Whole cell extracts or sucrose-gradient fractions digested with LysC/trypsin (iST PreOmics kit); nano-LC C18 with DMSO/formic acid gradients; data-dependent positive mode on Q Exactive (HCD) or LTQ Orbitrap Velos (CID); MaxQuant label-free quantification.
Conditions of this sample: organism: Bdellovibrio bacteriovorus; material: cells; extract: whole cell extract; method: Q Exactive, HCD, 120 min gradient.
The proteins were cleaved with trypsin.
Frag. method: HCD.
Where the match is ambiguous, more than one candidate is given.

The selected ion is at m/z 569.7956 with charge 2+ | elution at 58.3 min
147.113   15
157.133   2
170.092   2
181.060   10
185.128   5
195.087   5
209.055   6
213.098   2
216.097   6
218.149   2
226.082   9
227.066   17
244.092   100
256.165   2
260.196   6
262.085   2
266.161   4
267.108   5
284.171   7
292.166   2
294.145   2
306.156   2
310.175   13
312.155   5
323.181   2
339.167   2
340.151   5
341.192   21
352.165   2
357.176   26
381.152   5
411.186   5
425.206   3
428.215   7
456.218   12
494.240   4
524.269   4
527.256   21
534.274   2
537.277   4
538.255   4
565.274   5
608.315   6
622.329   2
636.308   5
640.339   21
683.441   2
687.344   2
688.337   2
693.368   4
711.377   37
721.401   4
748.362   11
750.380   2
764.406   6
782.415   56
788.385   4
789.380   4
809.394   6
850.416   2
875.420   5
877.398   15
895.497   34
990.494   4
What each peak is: 147.113 y1, 157.133 int LA-CO, 185.128 int LA, 195.087 int GH, 216.097 a2, 226.082 b2-H2O, 227.066 b2-NH3, 244.092 b2, 256.165 int LAA, 266.161 y2-H2O, 284.171 y2, 323.181 y3-H2O, 339.167 b3-H2O, 340.151 b3-NH3, 341.192 y3, 357.176 b3, 381.152 int ADGH, 411.186 b4-NH3, 428.215 b4, 456.218 y4, 527.256 y5, 622.329 y6-H2O, 640.339 y6, 693.368 y7-H2O, 711.377 y7, 764.406 y8-H2O, 782.415 y8, 895.497 y9
Match: DQLAAIADGHK
Conf.: near certain, 99%
Modified residues: none; Mass error: -1.0 ppm; Protein match: Aconitate hydratase A (leuC, Q6MJJ3); Residues: 284-294; Protein's organism: Bdellovibrio bacteriovorus